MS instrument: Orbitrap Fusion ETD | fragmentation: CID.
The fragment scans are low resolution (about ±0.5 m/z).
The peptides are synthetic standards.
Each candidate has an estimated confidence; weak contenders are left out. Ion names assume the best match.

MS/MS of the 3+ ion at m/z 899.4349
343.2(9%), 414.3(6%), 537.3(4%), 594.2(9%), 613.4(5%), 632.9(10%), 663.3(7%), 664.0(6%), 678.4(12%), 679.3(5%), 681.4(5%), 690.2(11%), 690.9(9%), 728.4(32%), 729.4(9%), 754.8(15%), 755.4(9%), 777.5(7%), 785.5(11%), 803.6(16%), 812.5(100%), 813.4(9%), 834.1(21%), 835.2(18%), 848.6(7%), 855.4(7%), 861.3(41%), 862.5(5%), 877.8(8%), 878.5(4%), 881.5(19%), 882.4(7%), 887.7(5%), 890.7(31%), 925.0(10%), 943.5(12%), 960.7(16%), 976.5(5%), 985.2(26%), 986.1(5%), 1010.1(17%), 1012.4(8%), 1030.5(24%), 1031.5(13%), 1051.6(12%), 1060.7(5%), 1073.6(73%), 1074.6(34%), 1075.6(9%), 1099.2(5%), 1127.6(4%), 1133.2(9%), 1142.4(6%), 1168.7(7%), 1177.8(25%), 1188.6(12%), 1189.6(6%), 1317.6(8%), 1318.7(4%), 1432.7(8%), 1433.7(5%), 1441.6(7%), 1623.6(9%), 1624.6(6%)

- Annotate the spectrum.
  343.2: y3 +PVK | 414.3: y4 +A | 678.4: y6 +TY | 777.5: y7 +V | 848.6: y8 +A | 976.5: y9 +Q | 1073.6: y10 +P | 537.3: y10++ | 1188.6: y11 +D | 1317.6: y12 +E | 1432.7: y13 +D | 785.5: y14++ +H | 834.1: y15++ +P | 985.2: y18++ +SQS | 1099.2: y20++ +LD | 613.4: b5 | 728.4: b6 +D | 943.5: b8 +SQ | 1030.5: b9 +S | 1127.6: b10 +P | 632.9: b11++ +H | 690.2: b12++ +D | 754.8: b13++ +E | 1623.6: b14 +D | 812.5: b14++ | 925.0: b16++ +PQ | 960.7: b17++ +A | 1010.1: b18++ +V | 1060.7: b19++ +T | 1177.8: b21++ +YA | 1012.4: b9-H2O | 681.4: b12-H2O++ | 1051.6: b19-H2O++ | 1133.2: b20-H2O++ | 1168.7: b21-H2O++ | 861.3: y23+++ or b15++ | 679.3: y6 isotope | 729.4: b6 isotope | 1031.5: b9 isotope | 1074.6: y10 isotope | 1189.6: y11 isotope | 1318.7: y12 isotope | 1433.7: y13 isotope | 1624.6: b14 isotope

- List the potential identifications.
  DRVELDSQSPHDEDPQAVTYAPVK (confidence 99%)

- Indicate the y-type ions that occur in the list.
  y3, y4, y6, y7, y8, y9, y10, y11, y12, y13, y14, y15, y18 and y20.

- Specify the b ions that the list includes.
  b5, b6, b8, b9, b10, b11, b12, b13, b14, b16, b17, b18, b19 and b21.